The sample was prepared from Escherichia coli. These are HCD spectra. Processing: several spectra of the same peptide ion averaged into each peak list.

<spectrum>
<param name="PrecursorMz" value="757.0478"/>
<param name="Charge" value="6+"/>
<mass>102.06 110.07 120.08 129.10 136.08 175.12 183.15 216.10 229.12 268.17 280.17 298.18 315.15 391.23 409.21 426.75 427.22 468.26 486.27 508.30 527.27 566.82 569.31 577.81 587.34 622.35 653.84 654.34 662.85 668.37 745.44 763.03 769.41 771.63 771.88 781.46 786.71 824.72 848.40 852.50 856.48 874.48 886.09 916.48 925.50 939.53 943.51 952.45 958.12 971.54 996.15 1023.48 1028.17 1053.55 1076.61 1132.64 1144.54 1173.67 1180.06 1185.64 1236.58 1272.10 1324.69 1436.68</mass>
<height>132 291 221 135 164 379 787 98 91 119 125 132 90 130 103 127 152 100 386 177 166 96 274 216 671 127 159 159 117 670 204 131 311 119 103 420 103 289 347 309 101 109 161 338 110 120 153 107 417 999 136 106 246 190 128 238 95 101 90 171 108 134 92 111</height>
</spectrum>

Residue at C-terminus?
R = arginine.

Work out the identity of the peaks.
* 668.37 = b6
* 781.46 = b7
* 958.12 = y24^3+
* 175.12 = y1
* 848.40 = y21^3+
* 916.48 = y7
* 769.41 = y6
* 852.50 = b8
* 110.07 = immonium H
* 824.72 = y20^3+
* 569.31 = b5
* 1028.17 = y26^3+
* 120.08 = b2-NH3^2+
* 577.81 = b11^2+
* 508.30 = y4
* 886.09 = y22^3+
* 427.22 = internal-PISE
* 1272.10 = y21^2+
* 298.18 = internal-PIS
* 102.06 = immonium E
* 763.03 = y18^3+
* 391.23 = b7^2+
* 622.35 = y5
* 426.75 = b8^2+
* 280.17 = internal-PIS-H2O
* 939.53 = b9
* 662.85 = b13-H2O^2+
* 1436.68 = y24^2+
* 1236.58 = y20^2+
* 786.71 = y19^3+
* 468.26 = b4
* 216.10 = internal-NT
* 1324.69 = b13-H2O

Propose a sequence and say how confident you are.
VRPDTVLASNTSTIPISELANALERPENFC(cam)GMHFFNPVHR
Probability correct: 99%
Alternatives: none

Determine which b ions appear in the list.
b4, b5, b6, b7, b8, b9 and b11.